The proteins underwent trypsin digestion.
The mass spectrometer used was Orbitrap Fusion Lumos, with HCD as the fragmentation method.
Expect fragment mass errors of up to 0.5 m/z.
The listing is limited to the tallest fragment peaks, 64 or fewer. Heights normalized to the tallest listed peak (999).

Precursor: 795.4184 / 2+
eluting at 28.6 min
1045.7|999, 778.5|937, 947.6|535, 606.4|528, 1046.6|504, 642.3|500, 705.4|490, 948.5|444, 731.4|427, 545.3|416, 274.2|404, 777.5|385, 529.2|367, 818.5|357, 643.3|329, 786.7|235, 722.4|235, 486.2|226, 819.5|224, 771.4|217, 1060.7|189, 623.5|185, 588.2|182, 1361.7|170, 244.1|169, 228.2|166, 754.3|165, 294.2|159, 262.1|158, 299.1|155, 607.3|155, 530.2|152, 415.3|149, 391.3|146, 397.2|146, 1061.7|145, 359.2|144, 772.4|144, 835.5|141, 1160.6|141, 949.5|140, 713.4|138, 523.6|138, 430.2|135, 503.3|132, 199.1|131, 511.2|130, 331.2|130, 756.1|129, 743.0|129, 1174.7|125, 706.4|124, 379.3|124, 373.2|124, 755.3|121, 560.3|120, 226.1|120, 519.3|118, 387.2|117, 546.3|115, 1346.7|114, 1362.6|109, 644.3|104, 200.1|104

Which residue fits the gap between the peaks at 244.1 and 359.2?
The peaks are 115.1 apart, matching aspartate (D) with residue mass 115.0.

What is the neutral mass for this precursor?
1588.822 Da, the result of (m/z minus 1.00728) times 2.

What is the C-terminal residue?
That is arginine (R).

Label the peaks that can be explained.
274.2 (y2), 486.2 (y4), 623.5 (y5), 722.4 (y6), 835.5 (y7), 948.5 (y8), 1045.7 (y9), 523.6 (y9^2+), 1160.6 (y10), 1346.7 (y12), 244.1 (b2), 359.2 (b3), 430.2 (b4), 545.3 (b5), 642.3 (b6), 705.4 (y6-NH3), 818.5 (y7-NH3), 226.1 (b2-H2O), 331.2 (a3), 786.7 (precursor-H2O^2+), 546.3 (b5 13C), 706.4 (y6-NH3 13C), 819.5 (y7-NH3 13C), 1046.6 (y9 13C)

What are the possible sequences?
DKDADPIIVHPDVR
Probability correct: 99%
Also possible: none

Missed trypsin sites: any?
Count: 1. Location: after K2.